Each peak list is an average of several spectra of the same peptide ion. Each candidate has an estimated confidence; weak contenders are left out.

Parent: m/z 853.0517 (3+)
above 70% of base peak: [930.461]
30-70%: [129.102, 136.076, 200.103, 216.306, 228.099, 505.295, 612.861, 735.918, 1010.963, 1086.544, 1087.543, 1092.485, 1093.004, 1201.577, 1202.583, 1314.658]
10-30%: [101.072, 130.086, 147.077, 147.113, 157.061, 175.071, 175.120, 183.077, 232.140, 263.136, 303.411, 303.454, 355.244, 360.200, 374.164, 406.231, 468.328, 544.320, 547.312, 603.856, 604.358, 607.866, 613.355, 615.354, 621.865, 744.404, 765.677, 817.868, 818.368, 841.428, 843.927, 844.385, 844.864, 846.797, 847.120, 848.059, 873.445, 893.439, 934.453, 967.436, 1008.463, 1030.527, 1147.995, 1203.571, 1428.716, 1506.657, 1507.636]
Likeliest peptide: SSAQYSGEIKGYDYDTYTFYAK
Match confidence: fairly high, 90%
Modified residues: none; Molecular formula: C117H161N25O40; Explained intensity: 34%; Cleavages seen: 9 of 21; Protein match: Inhibitor of g-type lysozyme (pliG, P76002); Protein positions: 36-57; Taxon: Escherichia coli
Peak assignments: 101.072: imm(Q), 129.102: y1-18, 130.086: y1-17, 136.076: imm(Y), 147.077: a2, 147.113: y1, 157.061: b2-18, 175.071: b2, 228.099: b3-18, 374.164: b4, 817.868: y13(2+), 818.368: y13(2+) isotope, 893.439: y7, 967.436: y16(2+), 1008.463: y8, 1010.963: y17(2+), 1092.485: y18(2+), 1093.004: y18(2+) isotope, 1147.995: y19-17(2+), 1506.657: y12, 1507.636: y12 isotope

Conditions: The sample was taken from Escherichia coli. The technique used to fragment the peptides was HCD.